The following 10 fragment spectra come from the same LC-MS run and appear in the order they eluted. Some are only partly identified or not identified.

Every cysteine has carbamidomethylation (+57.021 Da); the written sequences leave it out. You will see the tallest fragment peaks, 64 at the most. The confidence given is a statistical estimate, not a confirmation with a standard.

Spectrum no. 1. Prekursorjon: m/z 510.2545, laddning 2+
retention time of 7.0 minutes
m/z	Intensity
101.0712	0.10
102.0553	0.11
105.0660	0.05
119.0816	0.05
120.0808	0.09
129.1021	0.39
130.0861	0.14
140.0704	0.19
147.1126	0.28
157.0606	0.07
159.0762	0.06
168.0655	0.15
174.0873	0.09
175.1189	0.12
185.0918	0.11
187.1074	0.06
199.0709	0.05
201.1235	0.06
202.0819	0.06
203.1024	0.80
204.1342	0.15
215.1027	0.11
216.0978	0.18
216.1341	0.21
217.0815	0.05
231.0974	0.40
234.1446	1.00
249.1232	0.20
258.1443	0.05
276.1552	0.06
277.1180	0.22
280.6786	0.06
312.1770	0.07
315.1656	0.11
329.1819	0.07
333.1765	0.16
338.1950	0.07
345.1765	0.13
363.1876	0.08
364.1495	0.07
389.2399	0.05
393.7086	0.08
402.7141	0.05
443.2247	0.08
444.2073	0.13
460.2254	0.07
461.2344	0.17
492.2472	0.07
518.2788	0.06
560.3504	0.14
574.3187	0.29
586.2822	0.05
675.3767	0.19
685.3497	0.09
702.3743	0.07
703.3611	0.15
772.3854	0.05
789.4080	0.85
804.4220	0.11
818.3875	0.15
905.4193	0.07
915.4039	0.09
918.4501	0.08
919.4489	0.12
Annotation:
y1+ +K	147.1126
y8+	789.4080
y9+ +E	918.4501
b2+ +TE	231.0974
y1-H2O+	129.1021
y1-NH3+	130.0861
y2-NH3+	201.1235
y7-H2O++	329.1819
y8-NH3+	772.3854
a2+	203.1024
E immonium	102.0553
ID: TENSGEALAK
How sure: high, 85%
Calculated mass: 1018.4931 Da; Mass error: +1.3 ppm; Intensity explained: 33%

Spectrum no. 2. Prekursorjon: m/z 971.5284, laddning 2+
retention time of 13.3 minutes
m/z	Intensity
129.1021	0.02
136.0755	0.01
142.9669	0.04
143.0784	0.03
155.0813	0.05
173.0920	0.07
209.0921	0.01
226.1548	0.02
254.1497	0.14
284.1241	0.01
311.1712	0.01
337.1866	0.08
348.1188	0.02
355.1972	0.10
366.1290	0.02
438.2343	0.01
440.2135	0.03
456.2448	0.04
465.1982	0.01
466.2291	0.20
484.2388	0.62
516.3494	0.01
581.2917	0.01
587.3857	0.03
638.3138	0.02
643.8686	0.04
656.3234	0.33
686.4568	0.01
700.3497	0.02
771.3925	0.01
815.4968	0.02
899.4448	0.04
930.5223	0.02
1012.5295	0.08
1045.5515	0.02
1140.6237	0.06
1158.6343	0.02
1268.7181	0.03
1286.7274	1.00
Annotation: none
ID: unidentified

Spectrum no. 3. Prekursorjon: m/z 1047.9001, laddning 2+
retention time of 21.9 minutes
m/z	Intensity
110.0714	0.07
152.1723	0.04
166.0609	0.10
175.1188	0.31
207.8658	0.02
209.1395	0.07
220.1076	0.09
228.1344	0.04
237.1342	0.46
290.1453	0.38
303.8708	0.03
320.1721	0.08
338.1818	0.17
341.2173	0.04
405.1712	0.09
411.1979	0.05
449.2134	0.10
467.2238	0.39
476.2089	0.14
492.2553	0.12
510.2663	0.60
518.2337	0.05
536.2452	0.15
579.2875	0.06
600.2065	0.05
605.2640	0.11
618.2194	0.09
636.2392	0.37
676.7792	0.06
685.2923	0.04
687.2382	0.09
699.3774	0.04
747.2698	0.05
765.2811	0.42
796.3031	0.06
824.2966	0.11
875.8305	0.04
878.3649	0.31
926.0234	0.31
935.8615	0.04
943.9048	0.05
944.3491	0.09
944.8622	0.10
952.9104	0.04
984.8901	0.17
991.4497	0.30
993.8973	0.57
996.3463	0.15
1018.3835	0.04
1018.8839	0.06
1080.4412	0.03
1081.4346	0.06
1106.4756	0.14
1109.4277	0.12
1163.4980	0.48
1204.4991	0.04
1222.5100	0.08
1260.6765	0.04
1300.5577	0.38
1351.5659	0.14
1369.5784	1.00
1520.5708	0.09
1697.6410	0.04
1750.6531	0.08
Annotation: none
ID: none found

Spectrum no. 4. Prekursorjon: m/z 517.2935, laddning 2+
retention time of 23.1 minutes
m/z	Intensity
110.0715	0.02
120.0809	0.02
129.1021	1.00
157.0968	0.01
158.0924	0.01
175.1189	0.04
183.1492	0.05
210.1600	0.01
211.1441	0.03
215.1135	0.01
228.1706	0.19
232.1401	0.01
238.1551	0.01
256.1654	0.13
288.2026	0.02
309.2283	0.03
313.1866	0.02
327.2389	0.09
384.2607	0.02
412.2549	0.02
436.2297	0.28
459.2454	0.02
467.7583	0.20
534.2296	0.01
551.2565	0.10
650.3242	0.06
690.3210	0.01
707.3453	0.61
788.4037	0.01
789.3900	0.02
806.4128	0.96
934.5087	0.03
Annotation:
y1+ +R	175.1189
y7+	806.4128
b2+ +KV	228.1706
y1-NH3+	158.0924
y7-H2O+	788.4037
y7-NH3+	789.3900
b2-H2O+	210.1600
b2-NH3+	211.1441
ID: KVIPGSYNR
How sure: very low, 35%

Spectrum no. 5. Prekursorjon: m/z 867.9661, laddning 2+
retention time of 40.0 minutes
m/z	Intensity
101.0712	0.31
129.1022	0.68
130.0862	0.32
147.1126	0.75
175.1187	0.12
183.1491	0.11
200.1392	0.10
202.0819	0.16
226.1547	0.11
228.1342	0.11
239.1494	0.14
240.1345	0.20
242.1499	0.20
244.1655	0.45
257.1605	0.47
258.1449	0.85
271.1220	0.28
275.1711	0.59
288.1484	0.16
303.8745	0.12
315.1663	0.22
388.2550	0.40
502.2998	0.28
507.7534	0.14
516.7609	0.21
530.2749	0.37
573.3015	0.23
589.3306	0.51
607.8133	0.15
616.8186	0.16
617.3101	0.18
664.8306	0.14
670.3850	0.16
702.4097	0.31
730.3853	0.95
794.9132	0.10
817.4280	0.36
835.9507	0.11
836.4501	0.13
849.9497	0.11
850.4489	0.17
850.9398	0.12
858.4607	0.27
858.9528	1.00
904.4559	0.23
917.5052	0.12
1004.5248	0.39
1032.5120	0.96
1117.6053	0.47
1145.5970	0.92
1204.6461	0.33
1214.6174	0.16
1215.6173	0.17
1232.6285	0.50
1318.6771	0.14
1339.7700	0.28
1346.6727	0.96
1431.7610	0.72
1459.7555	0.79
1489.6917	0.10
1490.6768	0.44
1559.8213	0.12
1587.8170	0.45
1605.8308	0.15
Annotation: none
ID: unidentified

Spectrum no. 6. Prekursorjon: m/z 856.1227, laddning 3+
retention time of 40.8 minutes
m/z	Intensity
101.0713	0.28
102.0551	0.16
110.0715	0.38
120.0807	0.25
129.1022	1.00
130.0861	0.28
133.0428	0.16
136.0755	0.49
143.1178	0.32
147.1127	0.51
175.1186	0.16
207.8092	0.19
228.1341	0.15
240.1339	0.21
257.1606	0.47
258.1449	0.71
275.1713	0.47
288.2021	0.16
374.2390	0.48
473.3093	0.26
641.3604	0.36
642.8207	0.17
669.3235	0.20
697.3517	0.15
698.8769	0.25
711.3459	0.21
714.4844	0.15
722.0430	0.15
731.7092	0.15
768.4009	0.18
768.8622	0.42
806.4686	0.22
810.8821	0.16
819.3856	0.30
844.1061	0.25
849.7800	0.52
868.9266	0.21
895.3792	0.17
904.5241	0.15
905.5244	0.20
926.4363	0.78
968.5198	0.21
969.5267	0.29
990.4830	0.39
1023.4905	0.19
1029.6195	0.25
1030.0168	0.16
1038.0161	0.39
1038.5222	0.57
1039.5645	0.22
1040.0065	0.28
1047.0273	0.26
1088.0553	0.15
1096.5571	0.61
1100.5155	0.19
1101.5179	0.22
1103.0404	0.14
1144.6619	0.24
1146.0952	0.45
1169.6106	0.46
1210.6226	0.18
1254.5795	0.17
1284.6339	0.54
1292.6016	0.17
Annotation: none
ID: not identified

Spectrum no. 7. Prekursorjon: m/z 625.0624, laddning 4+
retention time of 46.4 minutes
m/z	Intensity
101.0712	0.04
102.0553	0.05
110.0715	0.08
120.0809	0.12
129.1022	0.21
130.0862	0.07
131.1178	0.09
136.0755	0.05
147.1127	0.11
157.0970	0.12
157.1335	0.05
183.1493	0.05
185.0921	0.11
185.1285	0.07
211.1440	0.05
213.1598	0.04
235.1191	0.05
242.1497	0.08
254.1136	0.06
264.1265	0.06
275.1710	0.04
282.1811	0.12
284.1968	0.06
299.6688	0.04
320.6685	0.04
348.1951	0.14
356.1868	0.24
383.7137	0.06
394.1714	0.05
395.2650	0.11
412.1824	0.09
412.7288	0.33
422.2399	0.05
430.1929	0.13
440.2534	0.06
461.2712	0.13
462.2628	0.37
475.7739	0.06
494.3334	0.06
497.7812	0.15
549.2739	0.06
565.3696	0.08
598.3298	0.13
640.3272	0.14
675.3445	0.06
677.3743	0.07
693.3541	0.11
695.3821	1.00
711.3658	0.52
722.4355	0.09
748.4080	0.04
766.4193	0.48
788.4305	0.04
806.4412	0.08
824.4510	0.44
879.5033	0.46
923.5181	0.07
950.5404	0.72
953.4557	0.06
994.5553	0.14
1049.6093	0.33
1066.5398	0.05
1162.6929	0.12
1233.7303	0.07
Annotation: none
ID: not identified

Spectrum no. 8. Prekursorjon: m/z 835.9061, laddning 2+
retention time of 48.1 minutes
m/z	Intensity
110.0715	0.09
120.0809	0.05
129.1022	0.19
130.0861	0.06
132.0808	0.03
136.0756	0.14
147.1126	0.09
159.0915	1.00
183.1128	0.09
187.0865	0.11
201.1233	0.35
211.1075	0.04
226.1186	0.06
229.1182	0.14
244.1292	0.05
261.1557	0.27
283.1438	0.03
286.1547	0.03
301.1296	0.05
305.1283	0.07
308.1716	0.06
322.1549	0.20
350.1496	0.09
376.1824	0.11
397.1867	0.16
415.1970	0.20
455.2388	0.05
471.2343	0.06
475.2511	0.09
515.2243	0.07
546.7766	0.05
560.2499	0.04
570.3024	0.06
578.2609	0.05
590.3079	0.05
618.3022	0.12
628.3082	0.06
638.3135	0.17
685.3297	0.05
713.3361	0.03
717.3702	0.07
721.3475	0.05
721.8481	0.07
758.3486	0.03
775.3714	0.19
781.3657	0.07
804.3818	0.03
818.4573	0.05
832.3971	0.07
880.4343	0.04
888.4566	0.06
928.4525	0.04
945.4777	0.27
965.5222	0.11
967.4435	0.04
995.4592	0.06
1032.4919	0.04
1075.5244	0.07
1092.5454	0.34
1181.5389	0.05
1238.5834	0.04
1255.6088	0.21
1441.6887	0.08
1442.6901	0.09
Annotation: none
ID: no confident match

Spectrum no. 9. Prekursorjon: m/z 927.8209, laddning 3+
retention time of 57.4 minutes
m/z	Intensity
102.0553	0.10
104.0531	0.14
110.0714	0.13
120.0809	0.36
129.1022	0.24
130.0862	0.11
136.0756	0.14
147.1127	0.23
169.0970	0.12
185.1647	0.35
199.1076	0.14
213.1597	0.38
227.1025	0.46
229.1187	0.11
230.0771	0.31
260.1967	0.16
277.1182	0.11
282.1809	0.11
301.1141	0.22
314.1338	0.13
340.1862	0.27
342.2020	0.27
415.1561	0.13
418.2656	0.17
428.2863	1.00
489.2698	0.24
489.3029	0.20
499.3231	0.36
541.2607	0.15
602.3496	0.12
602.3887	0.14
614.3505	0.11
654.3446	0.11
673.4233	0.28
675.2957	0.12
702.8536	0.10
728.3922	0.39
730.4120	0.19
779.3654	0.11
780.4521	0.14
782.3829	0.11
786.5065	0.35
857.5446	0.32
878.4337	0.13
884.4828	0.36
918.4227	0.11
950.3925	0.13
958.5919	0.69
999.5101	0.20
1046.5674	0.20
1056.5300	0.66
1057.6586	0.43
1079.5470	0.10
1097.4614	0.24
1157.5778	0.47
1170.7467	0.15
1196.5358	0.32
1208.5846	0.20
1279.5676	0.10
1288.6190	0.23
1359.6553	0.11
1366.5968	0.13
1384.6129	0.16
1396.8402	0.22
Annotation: none
ID: unknown

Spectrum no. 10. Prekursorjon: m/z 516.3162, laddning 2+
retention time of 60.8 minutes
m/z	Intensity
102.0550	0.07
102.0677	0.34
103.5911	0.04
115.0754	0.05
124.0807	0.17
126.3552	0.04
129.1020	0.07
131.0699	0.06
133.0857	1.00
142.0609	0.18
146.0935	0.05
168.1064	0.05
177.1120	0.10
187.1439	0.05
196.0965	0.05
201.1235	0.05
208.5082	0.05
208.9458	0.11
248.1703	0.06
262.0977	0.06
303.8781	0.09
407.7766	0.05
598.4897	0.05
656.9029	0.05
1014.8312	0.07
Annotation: none
ID: no reliable match

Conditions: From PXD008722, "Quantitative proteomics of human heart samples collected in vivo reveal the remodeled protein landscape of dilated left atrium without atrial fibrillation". The specimen is from Homo sapiens. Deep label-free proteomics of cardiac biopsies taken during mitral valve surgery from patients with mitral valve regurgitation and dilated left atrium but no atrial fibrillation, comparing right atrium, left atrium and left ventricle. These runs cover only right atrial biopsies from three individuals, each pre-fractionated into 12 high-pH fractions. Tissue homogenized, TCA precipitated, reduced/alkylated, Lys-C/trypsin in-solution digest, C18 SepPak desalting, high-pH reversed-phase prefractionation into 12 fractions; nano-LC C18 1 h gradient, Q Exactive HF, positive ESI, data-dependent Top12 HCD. Sample details: material: right atrium biopsy; clinical group: mitral valve regurgitation; fraction: 5. Protease: trypsin. Fragmented using HCD.